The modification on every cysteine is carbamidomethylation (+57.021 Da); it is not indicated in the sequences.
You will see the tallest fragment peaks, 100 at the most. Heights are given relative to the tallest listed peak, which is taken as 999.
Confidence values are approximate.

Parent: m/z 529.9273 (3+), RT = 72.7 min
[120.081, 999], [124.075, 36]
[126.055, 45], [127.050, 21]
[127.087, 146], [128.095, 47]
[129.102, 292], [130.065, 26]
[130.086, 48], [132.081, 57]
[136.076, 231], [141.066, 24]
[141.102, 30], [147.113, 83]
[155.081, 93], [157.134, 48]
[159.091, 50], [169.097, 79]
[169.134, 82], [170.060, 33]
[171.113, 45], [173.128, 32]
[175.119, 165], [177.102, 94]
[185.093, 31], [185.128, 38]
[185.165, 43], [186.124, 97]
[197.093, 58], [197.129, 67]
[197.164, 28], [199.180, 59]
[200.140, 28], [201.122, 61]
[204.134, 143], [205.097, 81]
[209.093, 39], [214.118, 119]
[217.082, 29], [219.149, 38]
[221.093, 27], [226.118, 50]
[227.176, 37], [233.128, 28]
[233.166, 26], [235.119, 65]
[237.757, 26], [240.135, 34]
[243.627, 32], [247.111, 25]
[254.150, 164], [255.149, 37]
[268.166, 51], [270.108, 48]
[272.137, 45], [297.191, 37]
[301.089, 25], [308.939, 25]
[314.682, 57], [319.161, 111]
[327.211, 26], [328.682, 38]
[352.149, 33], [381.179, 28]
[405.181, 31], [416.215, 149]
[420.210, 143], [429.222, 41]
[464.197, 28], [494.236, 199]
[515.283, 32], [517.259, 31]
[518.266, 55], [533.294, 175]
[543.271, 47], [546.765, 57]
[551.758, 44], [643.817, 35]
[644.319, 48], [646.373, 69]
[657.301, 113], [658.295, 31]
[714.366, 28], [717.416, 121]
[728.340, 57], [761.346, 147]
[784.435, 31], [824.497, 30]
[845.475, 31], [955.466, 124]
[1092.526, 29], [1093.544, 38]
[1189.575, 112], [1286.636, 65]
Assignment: FGPPPHGGLAYGFDR 0.99
Molecular formula: C75H102N20O19
Intensity explained: 36%
Cleavages seen: 9 of 14
Order taken from the database: F1-G2, G7-L9, G12-D14
Interpreted peaks: immonium F (120.081); immonium Y (136.076); y1+ (175.119); a2+ (177.102); b2+ (205.097); y2-H2O+ (272.137); y4+ (494.236); PPPHGG internal (543.271); y10++ (546.765); y12++ (643.817); y12++ 13C (644.319); y5+ (657.301); y6+ (728.340); y9+ (955.466); y10+ (1092.526); y11+ (1189.575); y12+ (1286.636)

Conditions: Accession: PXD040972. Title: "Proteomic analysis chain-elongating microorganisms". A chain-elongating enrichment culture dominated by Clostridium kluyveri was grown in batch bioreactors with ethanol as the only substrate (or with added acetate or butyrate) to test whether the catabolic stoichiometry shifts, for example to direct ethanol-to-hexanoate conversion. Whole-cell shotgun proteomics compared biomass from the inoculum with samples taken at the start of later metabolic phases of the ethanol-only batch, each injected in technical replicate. Conditions of this sample: organism: Clostridium kluyveri-dominated enrichment culture; material: cell pellet; medium: mineral medium. Protease for the digest: trypsin. Acquired on Q Exactive with HCD.